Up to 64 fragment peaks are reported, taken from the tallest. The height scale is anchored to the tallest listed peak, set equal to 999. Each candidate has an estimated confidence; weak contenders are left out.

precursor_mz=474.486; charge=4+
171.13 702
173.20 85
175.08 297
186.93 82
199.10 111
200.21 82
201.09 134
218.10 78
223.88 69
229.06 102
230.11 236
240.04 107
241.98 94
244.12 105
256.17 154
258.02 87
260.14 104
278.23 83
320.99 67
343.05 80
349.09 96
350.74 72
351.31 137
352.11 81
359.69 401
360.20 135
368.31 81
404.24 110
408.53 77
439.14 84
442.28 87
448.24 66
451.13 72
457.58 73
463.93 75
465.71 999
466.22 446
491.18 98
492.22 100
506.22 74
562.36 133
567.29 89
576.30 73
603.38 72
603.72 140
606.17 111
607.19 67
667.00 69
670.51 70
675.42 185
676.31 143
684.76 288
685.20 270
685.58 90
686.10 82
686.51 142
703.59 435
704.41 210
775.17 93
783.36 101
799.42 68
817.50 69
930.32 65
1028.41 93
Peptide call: VVVTKYC(+57.02)DPDSYHRR
Certainty: 99%
Other contenders: n/a
Mods: carbamidomethylation on C7 | Elemental formula: C82H127N25O25S | Monoisotopic mass: 1893.9156 Da | Explained intensity: 33% | Cleavages seen: 7 of 14 | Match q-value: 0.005 | Protein: Splicing factor U2AF 65 kDa subunit (U2AF2, P26368) | Residues: 458-472 | Observed mass: 1893.915 Da | Order taken from the database: T4-K5, C7-D8, P9-D10, S11-R14
Fragment matches:
| m/z | ion |
|---|---|
| 171.13 | a2 |
| 175.08 | y1 |
| 199.10 | b2 |
| 359.69 | y5²⁺ |
| 465.71 | y7²⁺ |
| 603.72 | y9²⁺ |
| 684.76 | y10²⁺ |
| 799.42 | y12²⁺ |
| 930.32 | y7 |

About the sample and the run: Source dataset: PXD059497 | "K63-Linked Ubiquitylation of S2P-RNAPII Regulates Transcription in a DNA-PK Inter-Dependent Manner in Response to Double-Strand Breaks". Sampled organism(s): Homo sapiens. Peptides were generated by digestion with trypsin. Instrument used: Orbitrap Fusion Lumos. Fragmentation used: HCD. Fragments were measured at unit resolution, so match them within 0.5 m/z.